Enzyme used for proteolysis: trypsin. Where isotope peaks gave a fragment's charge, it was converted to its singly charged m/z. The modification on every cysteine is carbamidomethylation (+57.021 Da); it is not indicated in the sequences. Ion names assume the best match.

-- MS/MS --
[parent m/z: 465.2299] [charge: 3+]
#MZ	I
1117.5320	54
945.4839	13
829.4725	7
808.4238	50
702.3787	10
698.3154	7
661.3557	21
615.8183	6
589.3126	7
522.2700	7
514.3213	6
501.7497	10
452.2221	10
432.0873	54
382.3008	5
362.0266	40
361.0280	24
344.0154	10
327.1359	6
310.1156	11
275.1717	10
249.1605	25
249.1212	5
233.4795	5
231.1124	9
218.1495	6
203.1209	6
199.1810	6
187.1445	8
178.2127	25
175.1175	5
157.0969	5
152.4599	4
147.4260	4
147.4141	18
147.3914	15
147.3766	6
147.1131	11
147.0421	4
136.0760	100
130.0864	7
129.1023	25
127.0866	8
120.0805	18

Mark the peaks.
147.1131 y1 +K, 218.1495 y2 +A, 275.1717 y3 +G, 661.3557 y7, 808.4238 y8 +F, 945.4839 y9 +H, 501.7497 y10++ +G, 1117.5320 y11 +D, 615.8183 y12++ +I, 129.1023 y1-H2O, 130.0864 y1-NH3, 249.1605 a2, 157.0969 internal VG, 310.1156 internal DGH, 120.0805 immonium F, 136.0760 immonium Y

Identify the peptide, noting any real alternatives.
#1 YIDGHFDTAVGAK [secure, 99%]

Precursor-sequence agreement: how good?
Since the calculated m/z is 465.2297, the error works out to +0.4 ppm.

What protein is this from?
Claspin (LOC118275288, A0A9R0EW23, Spodoptera frugiperda), residues 1590 to 1602; the same sequence is also encoded elsewhere (other genes: 2).

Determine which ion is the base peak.
That's immonium Y at m/z 136.0760, in other words the immonium ion of tyrosine.